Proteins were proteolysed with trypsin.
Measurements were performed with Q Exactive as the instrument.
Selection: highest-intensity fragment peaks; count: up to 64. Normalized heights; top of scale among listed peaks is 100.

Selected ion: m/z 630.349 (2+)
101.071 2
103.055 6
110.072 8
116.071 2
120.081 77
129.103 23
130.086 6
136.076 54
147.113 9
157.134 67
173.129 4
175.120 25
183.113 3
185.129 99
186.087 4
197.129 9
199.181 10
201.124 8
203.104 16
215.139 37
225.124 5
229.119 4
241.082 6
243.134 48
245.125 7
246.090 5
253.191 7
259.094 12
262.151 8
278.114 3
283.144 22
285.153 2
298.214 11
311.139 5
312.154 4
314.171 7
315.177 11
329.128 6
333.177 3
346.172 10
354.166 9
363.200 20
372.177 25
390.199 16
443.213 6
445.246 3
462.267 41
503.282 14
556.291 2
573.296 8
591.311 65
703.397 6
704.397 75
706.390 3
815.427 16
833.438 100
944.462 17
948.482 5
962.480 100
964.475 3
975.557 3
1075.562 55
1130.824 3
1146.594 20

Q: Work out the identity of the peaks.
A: 175.120 y1 | 262.151 y2 | 363.200 y3 | 462.267 y4 | 591.311 y5 | 704.397 y6 | 833.438 y7 | 962.480 y8 | 1075.562 y9 | 1146.594 y10 | 185.129 b2 | 298.214 b3 | 245.125 y2-NH3 | 346.172 y3-NH3 | 445.246 y4-NH3 | 573.296 y5-H2O | 815.427 y7-H2O | 944.462 y8-H2O | 157.134 a2 | 173.129 int VT-CO | 183.113 int VT-H2O | 201.124 int VT | 215.139 int LE-CO | 225.124 int LE-H2O | 229.119 int EV | 241.082 int EE-H2O | 243.134 int LE | 259.094 int EE | 314.171 int ALE | 354.166 int LEE-H2O | 372.177 int LEE | 443.213 int ALEE

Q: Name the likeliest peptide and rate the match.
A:
#1 LALEEIEVTSR [99%]
Likely also present: FYNMTVLGGEK, charge 2, m/z 629.81; its peaks: 147.113 y1 | 311.139 b2 | 333.177 y3 | 390.199 y4 | 503.282 y5 | 703.397 y7 | 948.482 y9